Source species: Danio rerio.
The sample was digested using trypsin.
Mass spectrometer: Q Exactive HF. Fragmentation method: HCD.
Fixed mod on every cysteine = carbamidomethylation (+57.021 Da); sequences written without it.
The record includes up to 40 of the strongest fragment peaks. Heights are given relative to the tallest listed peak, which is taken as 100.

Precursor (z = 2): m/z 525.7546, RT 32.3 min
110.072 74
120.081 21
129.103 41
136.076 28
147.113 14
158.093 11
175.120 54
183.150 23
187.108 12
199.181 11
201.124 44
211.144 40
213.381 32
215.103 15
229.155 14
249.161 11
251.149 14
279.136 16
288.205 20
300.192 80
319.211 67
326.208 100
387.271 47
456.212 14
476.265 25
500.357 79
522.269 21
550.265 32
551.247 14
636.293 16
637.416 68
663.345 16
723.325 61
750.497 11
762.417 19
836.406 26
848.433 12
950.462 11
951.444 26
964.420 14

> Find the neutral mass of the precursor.
1049.495 Da [(m/z − 1.00728) × 2].

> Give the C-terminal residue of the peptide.
Arginine, R.

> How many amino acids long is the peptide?
Peptide length = 9 residues.

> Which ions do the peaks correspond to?
175.120 is y1, 476.265 is y4, 636.293 is y5, 723.325 is y6, 836.406 is y7, 951.444 is y8, 215.103 is b2, 158.093 is y1-NH3, 187.108 is a2, 300.192 is a3, 120.081 is immonium F

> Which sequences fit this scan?
VDISCPGFR
Estimated probability: 0.99